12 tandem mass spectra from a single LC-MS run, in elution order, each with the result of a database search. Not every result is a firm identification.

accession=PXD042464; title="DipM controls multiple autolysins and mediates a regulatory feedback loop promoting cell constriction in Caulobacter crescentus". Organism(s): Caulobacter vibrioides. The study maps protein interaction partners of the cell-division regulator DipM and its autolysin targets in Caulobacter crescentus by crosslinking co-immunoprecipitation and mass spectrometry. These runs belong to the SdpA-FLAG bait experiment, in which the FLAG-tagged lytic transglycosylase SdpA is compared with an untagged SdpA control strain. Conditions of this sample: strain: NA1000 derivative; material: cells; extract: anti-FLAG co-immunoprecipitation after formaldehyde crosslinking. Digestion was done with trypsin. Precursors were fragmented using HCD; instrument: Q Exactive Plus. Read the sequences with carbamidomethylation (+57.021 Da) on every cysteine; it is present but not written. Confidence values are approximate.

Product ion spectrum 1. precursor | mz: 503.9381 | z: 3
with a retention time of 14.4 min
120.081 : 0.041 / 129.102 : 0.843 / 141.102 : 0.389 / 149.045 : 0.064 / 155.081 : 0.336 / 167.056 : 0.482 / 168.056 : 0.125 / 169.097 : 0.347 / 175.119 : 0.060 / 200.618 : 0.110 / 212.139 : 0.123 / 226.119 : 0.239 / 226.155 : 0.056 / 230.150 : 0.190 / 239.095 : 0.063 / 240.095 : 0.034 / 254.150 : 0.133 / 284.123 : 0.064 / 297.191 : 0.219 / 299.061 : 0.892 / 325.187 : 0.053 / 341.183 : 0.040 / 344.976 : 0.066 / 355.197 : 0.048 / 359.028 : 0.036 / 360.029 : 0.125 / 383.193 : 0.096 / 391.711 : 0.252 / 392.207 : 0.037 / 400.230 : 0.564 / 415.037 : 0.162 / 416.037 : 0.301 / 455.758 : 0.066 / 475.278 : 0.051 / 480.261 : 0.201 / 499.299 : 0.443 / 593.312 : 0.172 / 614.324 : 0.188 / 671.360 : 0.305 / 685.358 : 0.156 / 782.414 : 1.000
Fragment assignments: no assignments
Peptide call: no reliable match

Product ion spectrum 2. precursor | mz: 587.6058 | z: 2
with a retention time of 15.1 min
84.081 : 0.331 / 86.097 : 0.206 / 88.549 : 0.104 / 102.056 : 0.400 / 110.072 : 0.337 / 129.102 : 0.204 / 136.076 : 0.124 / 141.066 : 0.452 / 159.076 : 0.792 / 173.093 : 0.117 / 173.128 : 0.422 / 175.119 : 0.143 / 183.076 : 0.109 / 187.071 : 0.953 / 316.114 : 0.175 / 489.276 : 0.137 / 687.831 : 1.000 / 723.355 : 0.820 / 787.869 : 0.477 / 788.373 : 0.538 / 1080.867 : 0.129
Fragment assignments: no assignments
Peptide call: unassigned

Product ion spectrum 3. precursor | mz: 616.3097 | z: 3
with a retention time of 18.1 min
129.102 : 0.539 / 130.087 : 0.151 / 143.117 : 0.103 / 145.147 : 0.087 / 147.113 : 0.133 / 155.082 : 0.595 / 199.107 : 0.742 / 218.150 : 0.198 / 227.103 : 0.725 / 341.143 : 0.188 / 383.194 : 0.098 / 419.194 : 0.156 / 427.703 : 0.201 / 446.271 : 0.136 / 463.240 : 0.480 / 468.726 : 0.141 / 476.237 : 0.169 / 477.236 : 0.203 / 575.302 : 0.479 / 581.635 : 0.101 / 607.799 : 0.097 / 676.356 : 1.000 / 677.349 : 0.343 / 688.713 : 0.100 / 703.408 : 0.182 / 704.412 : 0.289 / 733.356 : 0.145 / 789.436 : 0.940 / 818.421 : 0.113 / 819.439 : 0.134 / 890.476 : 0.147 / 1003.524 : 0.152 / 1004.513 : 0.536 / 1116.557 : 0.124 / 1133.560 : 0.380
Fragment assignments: no assignments
Peptide call: unidentified

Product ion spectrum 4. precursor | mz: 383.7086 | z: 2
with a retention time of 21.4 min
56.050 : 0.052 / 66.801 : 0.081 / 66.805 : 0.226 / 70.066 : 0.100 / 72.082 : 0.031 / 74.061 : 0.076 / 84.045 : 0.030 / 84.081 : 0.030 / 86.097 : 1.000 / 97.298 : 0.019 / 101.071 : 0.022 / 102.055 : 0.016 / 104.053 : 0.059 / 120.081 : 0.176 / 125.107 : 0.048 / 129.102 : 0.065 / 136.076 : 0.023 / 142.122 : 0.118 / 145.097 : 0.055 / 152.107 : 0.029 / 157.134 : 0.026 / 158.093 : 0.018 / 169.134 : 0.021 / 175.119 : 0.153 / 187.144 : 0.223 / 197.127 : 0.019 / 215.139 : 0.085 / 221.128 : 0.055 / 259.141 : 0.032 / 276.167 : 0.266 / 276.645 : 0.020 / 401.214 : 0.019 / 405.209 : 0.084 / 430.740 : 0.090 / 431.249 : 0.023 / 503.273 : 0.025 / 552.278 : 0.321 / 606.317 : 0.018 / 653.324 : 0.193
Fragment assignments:
129.10 → y1-H2O
74.06 → a1
84.08 → imm K-NH3
104.05 → imm M
Peptide call: TMKATSK
Certainty: 45%
Close rivals: other (confidence 55%)

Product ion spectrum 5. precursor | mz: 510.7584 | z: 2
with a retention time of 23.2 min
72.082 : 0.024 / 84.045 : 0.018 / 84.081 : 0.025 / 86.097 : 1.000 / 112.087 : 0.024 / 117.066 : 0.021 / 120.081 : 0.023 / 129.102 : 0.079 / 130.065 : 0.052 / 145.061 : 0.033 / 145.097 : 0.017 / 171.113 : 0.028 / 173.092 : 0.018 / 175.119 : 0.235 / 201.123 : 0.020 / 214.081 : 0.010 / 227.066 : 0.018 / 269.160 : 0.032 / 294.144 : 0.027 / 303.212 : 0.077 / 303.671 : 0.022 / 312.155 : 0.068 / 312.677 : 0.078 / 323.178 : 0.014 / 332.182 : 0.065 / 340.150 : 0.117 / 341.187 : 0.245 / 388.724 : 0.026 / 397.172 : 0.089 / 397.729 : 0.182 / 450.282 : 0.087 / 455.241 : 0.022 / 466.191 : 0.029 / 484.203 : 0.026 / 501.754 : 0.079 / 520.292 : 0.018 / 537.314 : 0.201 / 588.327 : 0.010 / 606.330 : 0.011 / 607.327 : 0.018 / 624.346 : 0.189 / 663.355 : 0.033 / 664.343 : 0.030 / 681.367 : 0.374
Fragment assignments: no assignments
Peptide call: not identified

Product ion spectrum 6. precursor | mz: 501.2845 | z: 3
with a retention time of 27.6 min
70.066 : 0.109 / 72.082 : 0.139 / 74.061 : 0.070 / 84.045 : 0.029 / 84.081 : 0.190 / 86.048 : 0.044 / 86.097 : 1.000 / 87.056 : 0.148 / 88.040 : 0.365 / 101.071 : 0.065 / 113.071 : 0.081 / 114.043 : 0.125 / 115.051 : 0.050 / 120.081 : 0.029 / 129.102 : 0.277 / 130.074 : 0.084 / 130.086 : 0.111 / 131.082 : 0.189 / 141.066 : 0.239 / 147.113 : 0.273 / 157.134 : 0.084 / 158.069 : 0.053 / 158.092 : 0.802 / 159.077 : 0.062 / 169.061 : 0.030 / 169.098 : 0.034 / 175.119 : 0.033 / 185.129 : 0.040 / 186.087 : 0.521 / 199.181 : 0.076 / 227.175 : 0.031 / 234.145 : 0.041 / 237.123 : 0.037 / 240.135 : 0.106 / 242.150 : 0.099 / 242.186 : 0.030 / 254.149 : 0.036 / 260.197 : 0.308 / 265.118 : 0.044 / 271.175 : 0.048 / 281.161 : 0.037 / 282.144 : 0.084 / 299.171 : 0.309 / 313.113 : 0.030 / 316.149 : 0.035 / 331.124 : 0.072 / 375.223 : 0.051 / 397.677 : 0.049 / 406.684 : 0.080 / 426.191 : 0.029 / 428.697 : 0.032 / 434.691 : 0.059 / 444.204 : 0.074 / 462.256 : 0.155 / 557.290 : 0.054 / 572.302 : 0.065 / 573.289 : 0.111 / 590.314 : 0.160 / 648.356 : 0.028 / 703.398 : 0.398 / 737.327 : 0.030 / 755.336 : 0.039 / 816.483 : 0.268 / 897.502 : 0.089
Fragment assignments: no assignments
Peptide call: no reliable match
Part of the spectrum fits: NALLQSDLK [z=2] - y1 147.11, b2 186.09, y2 260.20, b3 299.17, y3 375.22, y4 462.26, y5 590.31, y6 703.40, y7 816.48

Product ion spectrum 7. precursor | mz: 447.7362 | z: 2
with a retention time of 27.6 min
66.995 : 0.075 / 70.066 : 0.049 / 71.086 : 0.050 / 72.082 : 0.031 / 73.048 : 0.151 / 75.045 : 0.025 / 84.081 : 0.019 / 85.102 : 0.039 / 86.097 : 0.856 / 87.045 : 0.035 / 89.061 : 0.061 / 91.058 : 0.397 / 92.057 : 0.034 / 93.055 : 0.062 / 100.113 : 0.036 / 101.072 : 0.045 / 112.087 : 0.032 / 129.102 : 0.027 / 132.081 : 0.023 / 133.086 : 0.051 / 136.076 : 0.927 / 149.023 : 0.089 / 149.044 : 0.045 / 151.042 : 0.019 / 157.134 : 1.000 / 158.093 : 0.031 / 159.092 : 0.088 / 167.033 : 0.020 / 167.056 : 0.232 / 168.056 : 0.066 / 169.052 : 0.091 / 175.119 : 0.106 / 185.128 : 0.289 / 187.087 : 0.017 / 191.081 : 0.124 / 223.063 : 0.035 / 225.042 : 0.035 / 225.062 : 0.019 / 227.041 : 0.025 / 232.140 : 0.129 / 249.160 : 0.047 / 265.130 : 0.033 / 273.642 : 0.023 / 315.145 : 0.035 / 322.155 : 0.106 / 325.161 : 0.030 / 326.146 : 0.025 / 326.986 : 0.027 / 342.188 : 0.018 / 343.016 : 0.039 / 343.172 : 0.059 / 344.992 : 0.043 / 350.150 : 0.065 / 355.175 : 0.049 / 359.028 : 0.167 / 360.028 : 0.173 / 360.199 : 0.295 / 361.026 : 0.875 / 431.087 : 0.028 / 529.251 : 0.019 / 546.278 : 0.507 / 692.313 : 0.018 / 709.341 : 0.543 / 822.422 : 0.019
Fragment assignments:
175.12 → y1 +R
232.14 → y2 +G
360.20 → y3 +Q
546.28 → y4 +W
273.64 → y4^2
709.34 → y5 +Y
355.18 → y5^2
822.42 → y6 +L
185.13 → b2 +AL
158.09 → y1-NH3
342.19 → y3-H2O
343.17 → y3-NH3
529.25 → y4-NH3
265.13 → y4-NH3^2
692.31 → y5-NH3
157.13 → a2
315.15 → internal WQ
322.16 → internal YW-CO
350.15 → internal YW
86.10 → imm L/I
101.07 → imm Q
112.09 → imm R-NH3
136.08 → imm Y
159.09 → imm W
Peptide call: ALYWQGR picked at isotope +1
Certainty: 90%

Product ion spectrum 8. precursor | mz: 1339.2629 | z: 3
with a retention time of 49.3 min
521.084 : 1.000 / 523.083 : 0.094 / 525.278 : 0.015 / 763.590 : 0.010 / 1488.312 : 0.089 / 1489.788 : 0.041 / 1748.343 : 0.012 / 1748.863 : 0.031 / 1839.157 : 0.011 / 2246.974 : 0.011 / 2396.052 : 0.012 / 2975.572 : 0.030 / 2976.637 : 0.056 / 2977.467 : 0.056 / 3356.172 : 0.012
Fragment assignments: no assignments
Peptide call: unassigned

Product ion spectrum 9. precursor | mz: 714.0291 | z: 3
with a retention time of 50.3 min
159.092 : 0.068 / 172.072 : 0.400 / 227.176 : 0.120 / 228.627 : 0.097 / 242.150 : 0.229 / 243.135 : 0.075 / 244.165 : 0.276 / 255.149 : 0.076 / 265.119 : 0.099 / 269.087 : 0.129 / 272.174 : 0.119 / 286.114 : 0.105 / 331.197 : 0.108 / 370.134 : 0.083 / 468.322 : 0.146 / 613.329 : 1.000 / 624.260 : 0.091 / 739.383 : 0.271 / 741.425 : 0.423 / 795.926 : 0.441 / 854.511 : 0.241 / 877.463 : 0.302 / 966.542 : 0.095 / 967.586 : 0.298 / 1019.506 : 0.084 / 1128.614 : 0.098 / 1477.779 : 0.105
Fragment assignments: no assignments
Peptide call: no peptide assigned

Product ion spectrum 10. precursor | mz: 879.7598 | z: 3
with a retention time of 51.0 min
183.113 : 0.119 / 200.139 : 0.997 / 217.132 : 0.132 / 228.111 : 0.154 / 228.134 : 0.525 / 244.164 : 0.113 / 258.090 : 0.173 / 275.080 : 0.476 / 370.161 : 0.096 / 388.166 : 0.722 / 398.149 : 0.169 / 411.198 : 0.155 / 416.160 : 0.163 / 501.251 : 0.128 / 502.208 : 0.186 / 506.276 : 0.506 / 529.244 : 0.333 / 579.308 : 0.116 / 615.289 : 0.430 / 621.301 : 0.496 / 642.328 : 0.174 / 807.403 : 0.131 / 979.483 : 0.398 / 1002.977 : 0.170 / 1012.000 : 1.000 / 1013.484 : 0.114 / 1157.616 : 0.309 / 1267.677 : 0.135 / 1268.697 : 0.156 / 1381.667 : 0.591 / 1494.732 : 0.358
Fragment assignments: no assignments
Peptide call: no confident match

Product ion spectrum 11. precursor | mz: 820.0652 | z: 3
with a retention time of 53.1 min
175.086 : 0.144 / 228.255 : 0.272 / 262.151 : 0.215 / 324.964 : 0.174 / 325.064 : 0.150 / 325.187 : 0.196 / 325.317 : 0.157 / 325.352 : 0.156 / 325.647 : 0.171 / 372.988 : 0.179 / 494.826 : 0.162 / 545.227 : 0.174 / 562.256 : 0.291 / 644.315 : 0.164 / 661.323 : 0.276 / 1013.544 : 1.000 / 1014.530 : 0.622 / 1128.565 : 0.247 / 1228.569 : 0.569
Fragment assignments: no assignments
Peptide call: unassigned

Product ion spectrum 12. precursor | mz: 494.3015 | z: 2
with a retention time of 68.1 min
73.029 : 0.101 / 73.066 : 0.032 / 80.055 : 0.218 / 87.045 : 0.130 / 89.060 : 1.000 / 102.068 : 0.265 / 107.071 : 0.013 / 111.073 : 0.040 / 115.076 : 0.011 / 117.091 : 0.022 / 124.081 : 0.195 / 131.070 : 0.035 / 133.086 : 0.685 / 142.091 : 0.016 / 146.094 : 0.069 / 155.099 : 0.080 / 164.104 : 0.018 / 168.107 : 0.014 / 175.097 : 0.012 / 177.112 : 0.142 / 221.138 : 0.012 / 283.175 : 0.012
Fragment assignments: no assignments
Peptide call: unassigned